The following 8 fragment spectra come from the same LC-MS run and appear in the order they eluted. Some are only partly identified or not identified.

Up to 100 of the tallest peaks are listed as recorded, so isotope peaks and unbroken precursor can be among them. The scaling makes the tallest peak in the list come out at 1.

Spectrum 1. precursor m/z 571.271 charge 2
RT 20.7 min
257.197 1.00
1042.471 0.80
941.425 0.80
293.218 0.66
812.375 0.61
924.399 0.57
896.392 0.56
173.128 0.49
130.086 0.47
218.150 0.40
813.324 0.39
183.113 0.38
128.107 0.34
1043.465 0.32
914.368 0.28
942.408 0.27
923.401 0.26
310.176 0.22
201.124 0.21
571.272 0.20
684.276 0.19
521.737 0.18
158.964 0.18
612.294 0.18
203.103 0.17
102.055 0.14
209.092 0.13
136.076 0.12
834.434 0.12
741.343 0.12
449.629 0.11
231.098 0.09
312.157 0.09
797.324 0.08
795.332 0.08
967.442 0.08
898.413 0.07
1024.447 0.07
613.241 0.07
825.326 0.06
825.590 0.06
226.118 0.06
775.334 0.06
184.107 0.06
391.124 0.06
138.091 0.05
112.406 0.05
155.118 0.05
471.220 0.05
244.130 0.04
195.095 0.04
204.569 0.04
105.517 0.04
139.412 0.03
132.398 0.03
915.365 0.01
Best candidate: VTEAEVSGEAK with a sodium ion in place of a proton (+21.982 Da) (unlocalised) [probable]
Peak labels:
102.055 → imm. E
130.086 → y1-NH3
173.128 → a2
183.113 → b2-H2O
201.124 → b2
203.103 → int. TE-CO
218.150 → y2
226.118 → int. VSG-H2O
231.098 → int. TE
244.130 → int. VSG
312.157 → b3-H2O
471.220 → y9 2+
521.737 → y10 2+
571.272 → precursor 2+
612.294 → y6
741.343 → y7
812.375 → y8
923.401 → y9-H2O
924.399 → b9
941.425 → y9
1024.447 → y10-H2O
1042.471 → y10

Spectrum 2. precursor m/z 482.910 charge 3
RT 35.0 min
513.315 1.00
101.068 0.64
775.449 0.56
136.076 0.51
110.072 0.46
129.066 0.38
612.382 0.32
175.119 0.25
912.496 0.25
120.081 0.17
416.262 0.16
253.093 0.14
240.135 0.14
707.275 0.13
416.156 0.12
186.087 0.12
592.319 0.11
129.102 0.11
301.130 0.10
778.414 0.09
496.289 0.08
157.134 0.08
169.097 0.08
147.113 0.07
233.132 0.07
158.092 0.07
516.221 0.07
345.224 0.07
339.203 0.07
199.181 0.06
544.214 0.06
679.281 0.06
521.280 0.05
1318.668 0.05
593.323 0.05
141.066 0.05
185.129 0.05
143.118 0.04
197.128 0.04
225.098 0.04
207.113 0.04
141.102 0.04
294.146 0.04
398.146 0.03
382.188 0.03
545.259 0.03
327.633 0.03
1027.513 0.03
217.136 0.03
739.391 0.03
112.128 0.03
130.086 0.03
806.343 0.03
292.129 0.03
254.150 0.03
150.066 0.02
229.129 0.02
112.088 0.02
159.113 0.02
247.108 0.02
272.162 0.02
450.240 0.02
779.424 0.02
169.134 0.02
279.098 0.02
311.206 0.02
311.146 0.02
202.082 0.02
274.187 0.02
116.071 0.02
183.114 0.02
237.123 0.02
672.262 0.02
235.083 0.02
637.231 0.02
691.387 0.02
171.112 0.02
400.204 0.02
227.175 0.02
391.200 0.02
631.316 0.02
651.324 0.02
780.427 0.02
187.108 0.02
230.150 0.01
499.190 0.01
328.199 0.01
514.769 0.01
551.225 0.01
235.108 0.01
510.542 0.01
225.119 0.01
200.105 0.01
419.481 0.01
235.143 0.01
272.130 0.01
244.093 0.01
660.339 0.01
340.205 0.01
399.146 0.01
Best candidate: GAGAYN[Deamidated]HYVPAAVR [probable]
Peak labels:
110.072 → imm. H
112.088 → imm. R-NH3
129.066 → b2
136.076 → imm. Y
141.102 → int. PA-CO
143.118 → int. AV-CO
158.092 → a3
169.097 → int. PA
169.134 → int. VP-CO
171.112 → int. AV
175.119 → y1
186.087 → b3
197.128 → int. VP
200.105 → int. AGA
207.113 → int. AY-CO
225.098 → int. N[Deamidated]H-CO
235.108 → int. AY
240.135 → int. PAA
253.093 → int. N[Deamidated]H
274.187 → y2
279.098 → int. YN[Deamidated]
292.129 → int. GAY
301.130 → int. HY
327.633 → b7-H2O 2+
328.199 → y3-NH3
339.203 → int. VPAA
340.205 → int. VPAA 13C
345.224 → y3
416.156 → int. YN[Deamidated]H
416.262 → y4
496.289 → y5-NH3
513.315 → y5
612.382 → y6
631.316 → y11 2+
651.324 → y12-NH3 2+
775.449 → y7
912.496 → y8
1318.668 → y12

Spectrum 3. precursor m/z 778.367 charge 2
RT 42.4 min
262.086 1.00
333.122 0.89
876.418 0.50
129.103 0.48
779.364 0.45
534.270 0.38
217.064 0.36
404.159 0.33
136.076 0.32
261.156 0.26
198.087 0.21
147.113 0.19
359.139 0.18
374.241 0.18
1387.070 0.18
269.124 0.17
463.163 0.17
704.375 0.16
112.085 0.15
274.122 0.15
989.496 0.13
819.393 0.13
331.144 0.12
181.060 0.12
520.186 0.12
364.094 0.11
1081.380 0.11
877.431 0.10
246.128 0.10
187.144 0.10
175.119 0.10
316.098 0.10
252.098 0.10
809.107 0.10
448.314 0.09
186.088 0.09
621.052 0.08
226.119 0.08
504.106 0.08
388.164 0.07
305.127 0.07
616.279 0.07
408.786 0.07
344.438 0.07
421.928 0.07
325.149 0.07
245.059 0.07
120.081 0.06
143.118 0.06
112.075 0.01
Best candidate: M[Oxidation]NAAYIGN[Deamidated]GIC[Carbamidomethyl]INK [secure]
Peak labels:
129.103 → y1-H2O
136.076 → imm. Y
147.113 → y1
186.088 → int. NA
198.087 → b2-CH4SO
245.059 → b2-NH3
246.128 → int. IC[Carbamidomethyl]-CO
261.156 → y2
262.086 → b2
269.124 → b3-CH4SO
274.122 → int. IC[Carbamidomethyl]
305.127 → a3
316.098 → b3-NH3
331.144 → int. GIC[Carbamidomethyl]
333.122 → b3
374.241 → y3
388.164 → int. C[Carbamidomethyl]IN
404.159 → b4
534.270 → y4
704.375 → y6
819.393 → y7
876.418 → y8
989.496 → y9

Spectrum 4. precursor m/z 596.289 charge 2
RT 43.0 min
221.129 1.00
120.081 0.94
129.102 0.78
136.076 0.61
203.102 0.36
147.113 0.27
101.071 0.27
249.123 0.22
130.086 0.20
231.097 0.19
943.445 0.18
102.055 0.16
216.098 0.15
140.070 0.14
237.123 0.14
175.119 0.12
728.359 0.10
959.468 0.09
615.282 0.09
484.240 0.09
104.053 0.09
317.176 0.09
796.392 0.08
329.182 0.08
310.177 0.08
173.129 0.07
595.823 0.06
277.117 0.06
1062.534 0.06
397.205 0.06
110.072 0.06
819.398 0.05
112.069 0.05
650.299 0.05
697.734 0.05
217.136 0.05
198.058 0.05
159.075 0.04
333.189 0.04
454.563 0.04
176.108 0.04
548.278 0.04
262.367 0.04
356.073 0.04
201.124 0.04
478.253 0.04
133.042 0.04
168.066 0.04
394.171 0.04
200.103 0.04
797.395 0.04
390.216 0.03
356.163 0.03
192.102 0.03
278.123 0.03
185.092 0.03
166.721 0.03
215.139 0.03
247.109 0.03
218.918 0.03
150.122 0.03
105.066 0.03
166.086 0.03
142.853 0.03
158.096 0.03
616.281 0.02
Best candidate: TEYTFASGWK via the M+2 peak [uncertain]
Peak labels:
102.055 → imm. E
120.081 → imm. F
129.102 → y1-H2O
130.086 → y1-NH3
136.076 → imm. Y
147.113 → y1
203.102 → a2
216.098 → int. ASG
231.097 → b2
333.189 → y2
390.216 → y3
548.278 → y5
796.392 → y7
797.395 → y7 13C
959.468 → y8

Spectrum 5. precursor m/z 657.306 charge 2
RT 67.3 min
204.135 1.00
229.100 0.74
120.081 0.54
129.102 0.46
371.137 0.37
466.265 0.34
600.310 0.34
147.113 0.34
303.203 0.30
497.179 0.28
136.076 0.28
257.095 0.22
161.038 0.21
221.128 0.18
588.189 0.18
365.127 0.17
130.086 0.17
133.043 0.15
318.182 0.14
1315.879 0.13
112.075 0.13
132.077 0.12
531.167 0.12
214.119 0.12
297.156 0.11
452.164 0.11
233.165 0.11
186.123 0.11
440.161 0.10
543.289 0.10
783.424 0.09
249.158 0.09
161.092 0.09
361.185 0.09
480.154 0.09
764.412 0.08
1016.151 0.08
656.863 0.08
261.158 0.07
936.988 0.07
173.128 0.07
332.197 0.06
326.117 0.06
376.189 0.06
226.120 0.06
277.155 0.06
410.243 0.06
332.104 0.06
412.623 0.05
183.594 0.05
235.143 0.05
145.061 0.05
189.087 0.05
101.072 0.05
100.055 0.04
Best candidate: C[Pyro-carbamidomethyl]INC[Carbamidomethyl]GFIYVGK [favoured]
Peak labels:
120.081 → imm. F
129.102 → y1-H2O
130.086 → y1-NH3
133.043 → imm. C(cam)
136.076 → imm. Y
147.113 → y1
186.123 → y2-H2O
204.135 → y2
229.100 → a2
233.165 → int. FI-CO
249.158 → int. IY-CO
257.095 → b2
261.158 → int. FI
277.155 → int. IY
303.203 → y3
318.182 → int. GFI
332.104 → int. NC[Carbamidomethyl]G
365.127 → int. C[Carbamidomethyl]GF
371.137 → b3
466.265 → y4
531.167 → b4
588.189 → b5

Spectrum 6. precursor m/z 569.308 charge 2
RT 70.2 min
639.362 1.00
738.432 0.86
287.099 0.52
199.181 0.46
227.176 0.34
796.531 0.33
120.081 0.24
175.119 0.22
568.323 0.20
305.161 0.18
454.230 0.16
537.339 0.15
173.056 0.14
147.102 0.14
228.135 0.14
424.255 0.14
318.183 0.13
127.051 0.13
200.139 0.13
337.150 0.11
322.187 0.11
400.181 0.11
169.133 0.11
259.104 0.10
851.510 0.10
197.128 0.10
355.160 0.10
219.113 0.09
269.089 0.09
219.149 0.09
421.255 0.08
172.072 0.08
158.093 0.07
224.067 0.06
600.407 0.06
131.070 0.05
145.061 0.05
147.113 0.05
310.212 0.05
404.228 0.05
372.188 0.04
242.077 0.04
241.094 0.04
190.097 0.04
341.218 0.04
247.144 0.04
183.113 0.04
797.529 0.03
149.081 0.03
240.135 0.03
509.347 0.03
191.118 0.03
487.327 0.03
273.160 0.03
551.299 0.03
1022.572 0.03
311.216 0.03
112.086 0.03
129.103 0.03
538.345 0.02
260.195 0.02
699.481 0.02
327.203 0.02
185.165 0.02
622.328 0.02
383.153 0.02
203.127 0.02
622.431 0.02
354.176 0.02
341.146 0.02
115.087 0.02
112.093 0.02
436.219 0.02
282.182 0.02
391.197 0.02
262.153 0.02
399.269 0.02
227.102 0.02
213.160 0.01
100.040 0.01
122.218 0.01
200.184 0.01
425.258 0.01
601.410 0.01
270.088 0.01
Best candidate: N[Deamidated]GNLVAFVFR [secure]
Peak labels:
112.086 → imm. R-NH3
120.081 → imm. F
145.061 → a2
158.093 → y1-NH3
172.072 → int. GN
173.056 → b2
175.119 → y1
185.165 → int. LV-CO
191.118 → int. AF-CO
200.139 → int. NL-CO
213.160 → int. LV
219.113 → int. AF
219.149 → int. FV-CO
228.135 → int. NL
247.144 → int. FV
259.104 → a3
269.089 → b3-H2O
287.099 → b3
305.161 → y2-NH3
318.183 → int. VAF
322.187 → y2
327.203 → int. NLV
372.188 → a4
383.153 → b4-NH3
400.181 → b4
404.228 → y3-NH3
421.255 → y3
551.299 → y4-NH3
622.328 → y5-NH3
639.362 → y5
738.432 → y6
851.510 → y7
1022.572 → y9

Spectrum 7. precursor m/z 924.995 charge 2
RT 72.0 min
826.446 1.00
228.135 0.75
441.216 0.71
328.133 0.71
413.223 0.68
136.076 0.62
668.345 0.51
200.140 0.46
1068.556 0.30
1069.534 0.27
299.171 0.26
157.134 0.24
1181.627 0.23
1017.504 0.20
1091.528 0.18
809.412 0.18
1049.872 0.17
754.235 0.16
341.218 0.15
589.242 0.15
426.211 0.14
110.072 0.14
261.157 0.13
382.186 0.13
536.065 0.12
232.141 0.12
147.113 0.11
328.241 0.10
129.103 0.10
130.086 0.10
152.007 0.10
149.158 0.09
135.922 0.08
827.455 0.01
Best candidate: C[Pyro-carbamidomethyl]IAINILNQPFHLANK [uncertain]
Peak labels:
110.072 → imm. H
129.103 → y1-H2O
130.086 → y1-NH3
147.113 → y1
200.140 → int. IN-CO
228.135 → int. IN
261.157 → y2
299.171 → int. AIN
328.133 → b3
341.218 → int. INI
382.186 → int. PFH
413.223 → a4
441.216 → b4
668.345 → b6
826.446 → y7
827.455 → y7 13C
1068.556 → y9
1181.627 → y10

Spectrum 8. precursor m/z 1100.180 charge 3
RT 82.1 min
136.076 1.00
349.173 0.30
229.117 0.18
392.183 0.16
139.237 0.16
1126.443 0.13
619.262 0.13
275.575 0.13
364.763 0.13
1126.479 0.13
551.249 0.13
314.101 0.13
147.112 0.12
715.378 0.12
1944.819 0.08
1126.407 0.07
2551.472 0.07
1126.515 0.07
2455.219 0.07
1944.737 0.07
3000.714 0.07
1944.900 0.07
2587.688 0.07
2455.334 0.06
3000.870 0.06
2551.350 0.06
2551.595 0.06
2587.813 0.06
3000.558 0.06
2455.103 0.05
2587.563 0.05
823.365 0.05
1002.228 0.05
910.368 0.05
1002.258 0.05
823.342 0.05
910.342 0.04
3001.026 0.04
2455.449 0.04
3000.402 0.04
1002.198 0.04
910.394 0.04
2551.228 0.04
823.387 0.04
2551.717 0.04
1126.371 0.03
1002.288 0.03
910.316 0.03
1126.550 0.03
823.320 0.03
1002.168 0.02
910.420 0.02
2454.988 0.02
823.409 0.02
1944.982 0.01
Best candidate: EAGYNTFLINSEDVYIDLLTDSGTNAMSDK via the M+2 peak [uncertain]
Peak labels:
136.076 → imm. Y
147.112 → y1
229.117 → int. ID
349.173 → y3
392.183 → int. YID
551.249 → y5
823.365 → y8
910.394 → y9
1126.479 → y11
1944.900 → b17

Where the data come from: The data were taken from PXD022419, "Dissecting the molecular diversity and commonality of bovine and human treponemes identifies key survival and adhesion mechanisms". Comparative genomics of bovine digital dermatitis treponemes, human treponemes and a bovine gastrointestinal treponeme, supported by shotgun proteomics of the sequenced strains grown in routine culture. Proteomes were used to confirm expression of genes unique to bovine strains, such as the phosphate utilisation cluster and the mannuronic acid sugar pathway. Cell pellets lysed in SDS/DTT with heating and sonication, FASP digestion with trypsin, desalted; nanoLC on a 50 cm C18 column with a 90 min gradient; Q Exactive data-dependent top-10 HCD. Sample details: organism: Treponema pedis; material: cell pellet. Digest: trypsin. For these measurements the instrument was Q Exactive.